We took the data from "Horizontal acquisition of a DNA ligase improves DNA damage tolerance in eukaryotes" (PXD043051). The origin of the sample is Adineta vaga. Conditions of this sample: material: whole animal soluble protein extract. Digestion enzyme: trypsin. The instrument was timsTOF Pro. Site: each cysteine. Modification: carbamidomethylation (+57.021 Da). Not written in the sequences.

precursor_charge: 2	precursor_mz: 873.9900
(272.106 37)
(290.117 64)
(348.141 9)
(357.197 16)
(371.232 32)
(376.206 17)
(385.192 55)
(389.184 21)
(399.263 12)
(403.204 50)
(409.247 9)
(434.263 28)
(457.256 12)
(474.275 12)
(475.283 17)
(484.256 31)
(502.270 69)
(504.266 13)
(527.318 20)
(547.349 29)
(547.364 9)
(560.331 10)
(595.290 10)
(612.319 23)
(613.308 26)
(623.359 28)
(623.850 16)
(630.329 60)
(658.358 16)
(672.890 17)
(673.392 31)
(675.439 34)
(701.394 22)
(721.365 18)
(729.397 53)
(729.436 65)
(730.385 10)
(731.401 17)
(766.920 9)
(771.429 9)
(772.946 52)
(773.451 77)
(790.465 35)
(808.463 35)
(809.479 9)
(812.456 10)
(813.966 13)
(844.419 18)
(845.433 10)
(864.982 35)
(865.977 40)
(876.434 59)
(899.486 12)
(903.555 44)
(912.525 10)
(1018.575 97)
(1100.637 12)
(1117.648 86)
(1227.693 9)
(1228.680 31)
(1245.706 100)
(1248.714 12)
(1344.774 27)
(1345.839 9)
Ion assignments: y4+ 434.26 | y5+ 547.35 | y6+ 675.44 | y7+ 790.47 | y8+ 903.56 | y9+ 1018.58 | y10+ 1117.65 | y11+ 1245.71 | y11++ 623.36 | y12+ 1344.77 | y12++ 672.89 | y13++ 729.44 | y14++ 772.95 | y15++ 808.46 | b3+ 290.12 | b4+ 403.20 | b5+ 502.27 | b6+ 630.33 | b7+ 729.40 | b8+ 844.42 | y7-NH3+ 773.45 | y10-NH3+ 1100.64 | y11-H2O+ 1227.69 | y11-NH3+ 1228.68 | b3-H2O+ 272.11 | b4-H2O+ 385.19 | b5-H2O+ 484.26 | b6-H2O+ 612.32 | b6-NH3+ 613.31 | a5+ 474.28 | parent-H2O++ 864.98 | internal ASLV 371.23
Interpretation: MASLVQVDIDKLSVTK
Assignment confidence: likely
Alternatives: MASLVQVDLDKLSVTK [unlikely]
Leucine and isoleucine cannot be told apart here.